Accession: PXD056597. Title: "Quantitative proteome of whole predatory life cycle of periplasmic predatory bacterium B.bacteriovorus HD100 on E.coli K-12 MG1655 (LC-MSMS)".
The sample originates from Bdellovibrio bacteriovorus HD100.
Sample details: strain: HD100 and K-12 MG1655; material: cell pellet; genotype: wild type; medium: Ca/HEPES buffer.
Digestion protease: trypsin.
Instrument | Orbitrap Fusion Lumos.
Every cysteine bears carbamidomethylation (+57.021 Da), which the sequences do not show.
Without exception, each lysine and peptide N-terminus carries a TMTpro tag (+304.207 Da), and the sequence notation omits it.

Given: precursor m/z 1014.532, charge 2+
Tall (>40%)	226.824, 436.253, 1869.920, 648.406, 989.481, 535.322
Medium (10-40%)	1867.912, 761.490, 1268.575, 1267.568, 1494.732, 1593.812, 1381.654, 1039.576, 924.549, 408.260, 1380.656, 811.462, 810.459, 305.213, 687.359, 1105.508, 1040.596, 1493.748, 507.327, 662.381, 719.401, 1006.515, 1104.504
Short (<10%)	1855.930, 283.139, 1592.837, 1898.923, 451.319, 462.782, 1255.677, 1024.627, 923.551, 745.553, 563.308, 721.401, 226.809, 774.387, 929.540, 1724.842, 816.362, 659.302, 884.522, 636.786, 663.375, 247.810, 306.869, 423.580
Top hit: MVLIYDTNSPAVNMR
Confidence: 0.99
Not ruled out: -
Mods: only the fixed ones; Calculated monoisotopic mass: 2027.0505 Da; Share of listed intensity explained: 51%; Bond coverage: 8 of 14; Species: Bdellovibrio bacteriovorus; Neutral mass: 2027.049 Da
Assigned peaks:
- 305.213: intact tag
- 408.260: a1
- 436.253: b1
- 507.327: a2
- 535.322: b2
- 648.406: b3
- 687.359: y6
- 761.490: b4
- 774.387: y7
- 924.549: b5
- 989.481: y9
- 1039.576: b6
- 1104.504: y10
- 1105.508: y10 isotope
- 1267.568: y11
- 1268.575: y11 isotope
- 1380.656: y12
- 1381.654: y12 isotope
- 1493.748: y13
Likely also present: NSGVGPLSAANFNSPGQIVISGSQK [z=3] - y1 451.319, b3 563.308, b4 662.381, b5 719.401, y5 810.459, y6 923.551, b7 929.540